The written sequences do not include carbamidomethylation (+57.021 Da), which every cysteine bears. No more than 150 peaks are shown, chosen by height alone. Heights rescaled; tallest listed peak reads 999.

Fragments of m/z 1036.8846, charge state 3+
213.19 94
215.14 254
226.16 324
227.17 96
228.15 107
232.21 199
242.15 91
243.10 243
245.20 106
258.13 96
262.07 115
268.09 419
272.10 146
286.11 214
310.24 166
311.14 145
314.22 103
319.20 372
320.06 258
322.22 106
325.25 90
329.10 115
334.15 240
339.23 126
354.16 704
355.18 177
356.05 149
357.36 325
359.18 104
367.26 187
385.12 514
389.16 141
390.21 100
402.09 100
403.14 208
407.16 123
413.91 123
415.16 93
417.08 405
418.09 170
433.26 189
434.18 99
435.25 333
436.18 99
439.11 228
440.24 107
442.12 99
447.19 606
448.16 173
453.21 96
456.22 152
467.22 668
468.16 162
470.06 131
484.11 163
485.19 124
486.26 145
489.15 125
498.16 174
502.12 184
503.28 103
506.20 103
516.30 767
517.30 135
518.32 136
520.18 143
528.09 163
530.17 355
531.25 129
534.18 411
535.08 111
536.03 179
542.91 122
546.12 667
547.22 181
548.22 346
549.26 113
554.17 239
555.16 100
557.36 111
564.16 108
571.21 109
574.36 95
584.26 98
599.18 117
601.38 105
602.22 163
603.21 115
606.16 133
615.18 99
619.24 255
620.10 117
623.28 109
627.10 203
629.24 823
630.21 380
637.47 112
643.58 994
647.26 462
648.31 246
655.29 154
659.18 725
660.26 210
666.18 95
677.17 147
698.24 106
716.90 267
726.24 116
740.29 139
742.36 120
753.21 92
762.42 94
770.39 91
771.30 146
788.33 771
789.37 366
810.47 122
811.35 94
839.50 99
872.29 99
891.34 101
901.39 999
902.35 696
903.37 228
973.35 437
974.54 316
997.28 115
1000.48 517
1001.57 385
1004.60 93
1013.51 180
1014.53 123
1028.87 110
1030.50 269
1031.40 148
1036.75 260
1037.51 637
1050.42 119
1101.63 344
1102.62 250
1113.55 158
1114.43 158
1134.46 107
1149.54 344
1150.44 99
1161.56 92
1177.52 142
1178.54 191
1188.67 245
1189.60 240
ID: LTIGYVPQQISSFNAGFPSTVLELVQSGR (high, 99%)
Mods: none
Formula: C141H222N36O43
Share of listed intensity explained: 32%
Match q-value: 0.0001
Source protein: High-affinity zinc uptake system ATP-binding protein ZnuC (znuC, O34946)
Position in protein: 72-100
Organism: Bacillus subtilis
Precursor neutral mass: 3107.632 Da
What each peak is: y3 (319.20) | y4 (447.19) | y5 (546.12) | y6 (659.18) | y7 (788.33) | y8 (901.39) | y10 (1101.63) | b4 (385.12) | b5 (548.22) | b6 (647.26) | b10 (1113.55) | b15^2 (810.47) | b19^2 (1004.60) | b5-H2O (530.17) | b6-H2O (629.24) | y9 or b9 (1000.48) | y4 iso1 (448.16) | b5-H2O iso1 (531.25) | y5 iso1 (547.22) | b5 iso1 (549.26) | b6-H2O iso1 (630.21) | b6 iso1 (648.31) | y6 iso1 (660.26) | y7 iso1 (789.37) | y8 iso1 (902.35) | y10 iso1 (1102.62)

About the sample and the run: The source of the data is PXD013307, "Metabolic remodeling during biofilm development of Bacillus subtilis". Sample source (organism): Bacillus subtilis subsp. subtilis NCIB 3610 = ATCC 6051 = DSM 10. Recorded for this sample: strain: NCIB 3610; material: pellicle biofilm cells; time: 28 h. Digested with trypsin. Dissociation method: HCD. Expect fragment mass errors of up to 0.5 m/z.